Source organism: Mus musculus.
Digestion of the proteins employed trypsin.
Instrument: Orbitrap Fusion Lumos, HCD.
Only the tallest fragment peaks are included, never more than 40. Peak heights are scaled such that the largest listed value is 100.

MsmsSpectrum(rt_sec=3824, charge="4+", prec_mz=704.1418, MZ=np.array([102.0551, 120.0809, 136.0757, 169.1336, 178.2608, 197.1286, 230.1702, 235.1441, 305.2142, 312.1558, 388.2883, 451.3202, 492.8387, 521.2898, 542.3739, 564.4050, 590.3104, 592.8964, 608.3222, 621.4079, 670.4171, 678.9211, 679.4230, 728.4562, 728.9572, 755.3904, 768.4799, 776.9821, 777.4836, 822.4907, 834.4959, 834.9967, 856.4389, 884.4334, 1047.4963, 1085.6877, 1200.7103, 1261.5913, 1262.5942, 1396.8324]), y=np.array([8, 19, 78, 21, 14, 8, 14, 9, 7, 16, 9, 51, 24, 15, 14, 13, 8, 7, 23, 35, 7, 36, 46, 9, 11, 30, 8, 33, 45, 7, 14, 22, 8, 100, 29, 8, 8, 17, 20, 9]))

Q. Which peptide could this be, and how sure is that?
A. (tmtpro)-TDSFEYVDPVDGTVTK(tmtpro)K(tmtpro)
Chance of being right: 99%
Other possibilities: -

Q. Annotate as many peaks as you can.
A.
102.06: immonium E
120.08: immonium F
136.08: immonium Y
169.13: internal PV-CO
197.13: internal PV
305.21: intact tag
312.16: internal VDP
451.32: y1
492.84: y3++
521.29: b2
542.37: y4++
590.31: b3-H2O
592.90: y5++
608.32: b3
621.41: y6++
678.92: y7++
679.42: y7++ isotope
728.46: y8++
728.96: y8++ isotope
755.39: b4
776.98: y9++
777.48: y9++ isotope
834.50: y10++
835.00: y10++ isotope
856.44: a5
884.43: b5
1047.50: b6
1261.59: b8
1262.59: b8 isotope

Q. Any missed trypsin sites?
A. The sequence shows 1: after K16.

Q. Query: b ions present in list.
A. b2, b3, b4, b5, b6 and b8.

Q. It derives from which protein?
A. Phosphoglucomutase-like protein 5 (Pgm5, Q8BZF8), residues 476 to 492.